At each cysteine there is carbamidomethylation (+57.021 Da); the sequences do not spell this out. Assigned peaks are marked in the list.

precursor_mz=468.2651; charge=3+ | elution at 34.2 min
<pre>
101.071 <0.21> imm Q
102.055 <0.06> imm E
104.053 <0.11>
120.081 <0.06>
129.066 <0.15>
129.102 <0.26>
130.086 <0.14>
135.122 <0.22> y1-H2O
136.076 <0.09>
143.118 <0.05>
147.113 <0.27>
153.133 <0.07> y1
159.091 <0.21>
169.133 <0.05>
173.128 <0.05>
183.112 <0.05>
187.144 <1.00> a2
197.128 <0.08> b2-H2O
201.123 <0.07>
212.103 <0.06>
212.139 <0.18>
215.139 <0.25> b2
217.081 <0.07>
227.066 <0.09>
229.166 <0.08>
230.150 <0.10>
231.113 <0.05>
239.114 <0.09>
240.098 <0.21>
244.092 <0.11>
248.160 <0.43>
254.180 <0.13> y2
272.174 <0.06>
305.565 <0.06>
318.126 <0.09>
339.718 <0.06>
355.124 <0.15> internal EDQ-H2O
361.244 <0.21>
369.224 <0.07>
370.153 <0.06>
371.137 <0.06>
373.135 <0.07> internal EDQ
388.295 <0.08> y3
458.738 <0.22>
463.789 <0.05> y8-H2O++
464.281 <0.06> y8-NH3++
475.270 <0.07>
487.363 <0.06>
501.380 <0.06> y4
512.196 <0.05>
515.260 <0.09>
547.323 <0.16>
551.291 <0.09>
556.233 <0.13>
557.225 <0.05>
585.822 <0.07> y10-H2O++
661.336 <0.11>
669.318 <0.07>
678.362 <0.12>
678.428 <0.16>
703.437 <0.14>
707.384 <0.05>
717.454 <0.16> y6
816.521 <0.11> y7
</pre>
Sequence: TLEDQVSELK[Label:13C(6)]TK[Label:13C(6)] [0.99]
Modified residues: a heavy SILAC label on K10 and a heavy SILAC label on K12
Error: -1.4 ppm
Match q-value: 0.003
From protein: Myosin-1 (Myh1, Q5SX40)
Taxon: Mus musculus

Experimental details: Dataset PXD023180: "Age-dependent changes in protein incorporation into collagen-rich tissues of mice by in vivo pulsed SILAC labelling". Sample origin: Mus musculus. Experimental condition: treatment: pulsed SILAC heavy lysine diet. Enzyme used for proteolysis: trypsin. Frag. method: HCD.